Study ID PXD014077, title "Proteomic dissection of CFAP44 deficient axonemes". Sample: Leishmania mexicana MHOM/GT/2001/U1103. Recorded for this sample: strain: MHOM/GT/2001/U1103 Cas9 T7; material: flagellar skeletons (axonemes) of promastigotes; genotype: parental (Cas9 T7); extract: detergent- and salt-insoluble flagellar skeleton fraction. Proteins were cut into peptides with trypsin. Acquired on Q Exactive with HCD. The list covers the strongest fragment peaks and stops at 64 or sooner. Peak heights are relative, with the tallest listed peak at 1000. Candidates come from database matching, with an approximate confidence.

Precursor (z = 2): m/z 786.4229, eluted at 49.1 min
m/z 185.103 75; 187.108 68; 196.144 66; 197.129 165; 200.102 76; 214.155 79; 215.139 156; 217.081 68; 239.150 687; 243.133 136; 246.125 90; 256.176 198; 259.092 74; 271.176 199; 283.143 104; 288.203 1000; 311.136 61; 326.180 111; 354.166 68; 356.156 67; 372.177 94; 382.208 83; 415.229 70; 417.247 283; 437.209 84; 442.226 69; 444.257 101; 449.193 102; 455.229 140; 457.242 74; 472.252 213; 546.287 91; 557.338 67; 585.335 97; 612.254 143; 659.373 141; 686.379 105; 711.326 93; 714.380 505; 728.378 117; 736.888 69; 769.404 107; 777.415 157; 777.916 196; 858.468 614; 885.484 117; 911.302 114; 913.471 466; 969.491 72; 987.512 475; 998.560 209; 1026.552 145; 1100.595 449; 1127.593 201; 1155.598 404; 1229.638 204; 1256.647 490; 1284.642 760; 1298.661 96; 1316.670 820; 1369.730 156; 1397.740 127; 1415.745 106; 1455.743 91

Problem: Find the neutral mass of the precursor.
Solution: 1570.831 Da, obtained as 2 × (m/z − 1.00728).

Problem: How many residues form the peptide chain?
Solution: 13 residues in total.

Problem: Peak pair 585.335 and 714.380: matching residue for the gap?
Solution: gap=129.045; residue=glutamate (E); residue mass=129.043

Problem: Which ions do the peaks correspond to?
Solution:
y(2) 288.203
y(3) 417.247
y(4) 546.287
y(5) 659.373
y(7) 858.468
y(8) 987.512
y(9) 1100.595
y(10) 1229.638
y(11) 1316.670
y(12)^2 736.888
b(2) 256.176
b(4) 472.252
b(5) 585.335
b(6) 714.380
b(8) 913.471
b(8)^2 457.242
b(9) 1026.552
b(10) 1155.598
b(11) 1284.642
y(2)-17 271.176
y(8)-18 969.491
y(11)-18 1298.661
y(12)-17 1455.743
y(12)-17^2 728.378
b(2)-17 239.150
b(3)-17 326.180
b(4)-17 455.229
a(4) 444.257
a(5) 557.338
a(6) 686.379
a(8) 885.484
a(9) 998.560
a(11) 1256.647
precursor-18^2 777.415
precursor-17^2 777.916
internal AQ 200.102
internal EL-28 215.139
internal SE 217.081
internal EL 243.133
internal EE 259.092
internal ELE-18 354.166
internal ELE 372.177
internal LEAQ 442.226

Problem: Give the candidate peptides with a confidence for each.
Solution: {"VRSELEAQLEELR": 0.99}

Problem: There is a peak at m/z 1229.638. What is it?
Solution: m/z 1229.638 is due to y(10), that is, the last 10 residues (ELEAQLEELR), charge 1+.

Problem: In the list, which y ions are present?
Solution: y2, y3, y4, y5, y7, y8, y9, y10, y11 and y12.